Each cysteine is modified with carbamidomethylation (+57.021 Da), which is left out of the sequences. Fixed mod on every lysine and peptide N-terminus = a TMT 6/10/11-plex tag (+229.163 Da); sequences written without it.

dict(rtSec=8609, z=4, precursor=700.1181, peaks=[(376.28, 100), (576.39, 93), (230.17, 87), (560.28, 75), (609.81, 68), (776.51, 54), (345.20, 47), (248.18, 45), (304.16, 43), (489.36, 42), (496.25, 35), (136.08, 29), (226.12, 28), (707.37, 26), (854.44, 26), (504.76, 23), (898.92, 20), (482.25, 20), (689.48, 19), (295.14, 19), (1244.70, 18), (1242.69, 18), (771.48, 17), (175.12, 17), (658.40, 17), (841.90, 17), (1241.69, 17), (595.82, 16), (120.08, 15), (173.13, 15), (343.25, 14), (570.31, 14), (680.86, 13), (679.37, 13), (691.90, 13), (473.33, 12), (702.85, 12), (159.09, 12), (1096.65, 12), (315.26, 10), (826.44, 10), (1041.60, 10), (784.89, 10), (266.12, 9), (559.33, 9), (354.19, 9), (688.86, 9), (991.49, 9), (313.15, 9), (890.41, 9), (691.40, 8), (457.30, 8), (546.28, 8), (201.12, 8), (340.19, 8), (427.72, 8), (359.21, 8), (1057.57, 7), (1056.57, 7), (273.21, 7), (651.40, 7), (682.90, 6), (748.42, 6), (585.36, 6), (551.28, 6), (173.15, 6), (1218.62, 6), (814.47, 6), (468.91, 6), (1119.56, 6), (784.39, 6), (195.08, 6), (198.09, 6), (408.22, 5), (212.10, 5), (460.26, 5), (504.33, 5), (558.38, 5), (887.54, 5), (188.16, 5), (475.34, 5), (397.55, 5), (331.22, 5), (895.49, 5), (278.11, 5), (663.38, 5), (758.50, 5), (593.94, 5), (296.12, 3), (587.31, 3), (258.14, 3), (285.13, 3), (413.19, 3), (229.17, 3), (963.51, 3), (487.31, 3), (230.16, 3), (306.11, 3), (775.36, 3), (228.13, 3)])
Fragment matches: 376.28 (y1 +K) | 489.36 (y2 +L) | 576.39 (y3 +S) | 689.48 (y4 +I) | 776.51 (y5 +S) | 345.20 (b1 +D) | 570.31 (b4 +PAG) | 707.37 (b5 +H) | 354.19 (b5^2+) | 854.44 (b6 +F) | 427.72 (b6^2+) | 991.49 (b7 +H) | 496.25 (b7^2+) | 1119.56 (b8 +Q) | 560.28 (b8^2+) | 1218.62 (b9 +V) | 609.81 (b9^2+) | 702.85 (b10^2+ +W) | 468.91 (b10^3+) | 784.39 (b11^2+ +Y) | 841.90 (b12^2+ +D) | 898.92 (b13^2+ +N) | 558.38 (y3-H2O) | 758.50 (y5-H2O) | 887.54 (y6-NH3) | 963.51 (y14-H2O^2+) | 551.28 (b8-H2O^2+) | 890.41 (b13-NH3^2+) | 679.37 (a5) | 826.44 (a6) | 173.13 (internal SI-CO) | 201.12 (internal SI) | 212.10 (internal NP) | 226.12 (internal PQ) | 228.13 (internal QV) | 266.12 (internal HQ) | 285.13 (internal HF) | 295.14 (internal PQS-H2O) | 313.15 (internal PQS) | 413.19 (internal FHQ) | 120.08 (imm. F) | 136.08 (imm. Y) | 159.09 (imm. W) | 230.17 (tag ion) | 784.89 (b11^2+ M+1)
Best hit: DPAGHFHQVWYDNPQSISLK 99%
Molecular formula: C123[13C]8H191N31[15N]2O35 | Precursor error: +1.6 ppm | Cleavages seen: 16 of 19 | Observed mass: 2796.443 Da
Likely also present: LNQYFQK/2 at m/z 699.91, with 457.30 (b2) | 504.33 (y2) | 585.36 (b3) | 651.40 (y3) | 748.42 (b4) | 814.47 (y4) | 895.49 (b5) | 1056.57 (y6)

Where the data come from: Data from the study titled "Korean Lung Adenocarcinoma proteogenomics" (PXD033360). The biological material was derived from Homo sapiens. Sample conditions: material: lung tissue; clinical group: never-smoker lung adenocarcinoma without EGFR or ALK alteration; extract: tryptic peptides, high-pH reversed-phase fraction, global proteome; fraction: 24. The digesting enzyme was trypsin. Precursors were fragmented using HCD; instrument: Q Exactive.